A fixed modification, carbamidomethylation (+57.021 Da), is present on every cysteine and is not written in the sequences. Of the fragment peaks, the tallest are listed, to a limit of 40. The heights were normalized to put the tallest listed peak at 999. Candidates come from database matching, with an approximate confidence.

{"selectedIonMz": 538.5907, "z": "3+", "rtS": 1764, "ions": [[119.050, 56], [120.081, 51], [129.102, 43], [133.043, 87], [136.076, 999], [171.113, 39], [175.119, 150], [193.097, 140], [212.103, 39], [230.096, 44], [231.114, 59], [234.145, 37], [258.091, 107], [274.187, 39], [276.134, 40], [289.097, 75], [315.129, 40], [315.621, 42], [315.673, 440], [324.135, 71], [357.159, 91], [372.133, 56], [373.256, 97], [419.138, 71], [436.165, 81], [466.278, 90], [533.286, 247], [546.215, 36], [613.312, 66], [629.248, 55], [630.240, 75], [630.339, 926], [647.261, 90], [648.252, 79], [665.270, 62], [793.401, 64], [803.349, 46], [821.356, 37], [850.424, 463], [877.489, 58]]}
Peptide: QFCQTVGYPCVVR, probability 99%
Precursor error: +0.8 ppm; Intensity explained: 82%; Protein: Multifunctional protein CAD (CAD, P27708); Protein positions: 1076-1088
What each peak is: 120.081 -> Imm-F | 133.043 -> Imm-C(cam) | 136.076 -> Imm-Y | 175.119 -> y1 | 230.096 -> PC-CO internal | 258.091 -> PC internal | 274.187 -> y2 | 276.134 -> b2 | 289.097 -> CQ internal | 315.673 -> y5++ | 357.159 -> PCV internal | 373.256 -> y3 | 419.138 -> b3-NH3 | 436.165 -> b3 | 533.286 -> y4 | 546.215 -> b4-H2O | 613.312 -> y5-NH3 | 630.339 -> y5 | 647.261 -> b5-H2O | 665.270 -> b5 | 793.401 -> y6 | 803.349 -> b7-H2O | 821.356 -> b7 | 850.424 -> y7

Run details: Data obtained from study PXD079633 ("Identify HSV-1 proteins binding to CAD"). The sample derives from Homo sapiens. Experimental condition: strain: HEK293T; material: cell lysate; genotype: overexpression of Flag-tagged CAD; treatment: HSV-1 infection. Proteins were digested with trypsin. Run on Q Exactive, fragmented with HCD.